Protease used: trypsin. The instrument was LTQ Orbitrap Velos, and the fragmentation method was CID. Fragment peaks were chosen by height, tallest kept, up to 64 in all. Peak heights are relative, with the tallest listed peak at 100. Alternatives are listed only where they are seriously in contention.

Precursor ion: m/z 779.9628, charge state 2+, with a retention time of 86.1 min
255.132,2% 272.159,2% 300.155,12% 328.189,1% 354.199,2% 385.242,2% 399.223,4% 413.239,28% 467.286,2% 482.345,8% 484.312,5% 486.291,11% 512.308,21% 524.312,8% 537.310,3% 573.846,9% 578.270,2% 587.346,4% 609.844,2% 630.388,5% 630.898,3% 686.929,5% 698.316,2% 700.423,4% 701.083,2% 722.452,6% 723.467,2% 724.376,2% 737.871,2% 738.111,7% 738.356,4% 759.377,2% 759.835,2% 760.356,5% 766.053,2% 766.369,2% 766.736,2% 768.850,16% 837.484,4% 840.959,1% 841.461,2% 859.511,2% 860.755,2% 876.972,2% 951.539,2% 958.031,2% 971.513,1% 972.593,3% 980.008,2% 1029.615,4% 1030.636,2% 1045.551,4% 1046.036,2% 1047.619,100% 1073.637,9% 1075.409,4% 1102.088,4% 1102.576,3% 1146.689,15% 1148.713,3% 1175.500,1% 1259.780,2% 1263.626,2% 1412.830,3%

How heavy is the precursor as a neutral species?
Evaluating 2 × (m/z − 1.00728) gives 1557.911 Da.

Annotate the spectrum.
y4 486.291 | y5 +T 587.346 | y6 +L 700.423 | y7 +H 837.484 | y9 +PL 1047.619 | y9^2+ 524.312 | y10 +V 1146.689 | y10^2+ 573.846 | y11 +L 1259.780 | y11^2+ 630.388 | y12^2+ +L 686.929 | b3 +DAL 300.155 | b4 +L 413.239 | b5 +V 512.308 | b7 +PL 722.452 | b8 +H 859.511 | b9 +L 972.593 | b10 +T 1073.637 | b13 +PLE 1412.830 | y9-H2O 1029.615 | a3 272.159 | a4 385.242 | a5 484.312

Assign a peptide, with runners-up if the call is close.
DALLVPLHLTPLEK, probability 99%

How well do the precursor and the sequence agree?
We calculate m/z 779.9638, so the error is -1.3 ppm.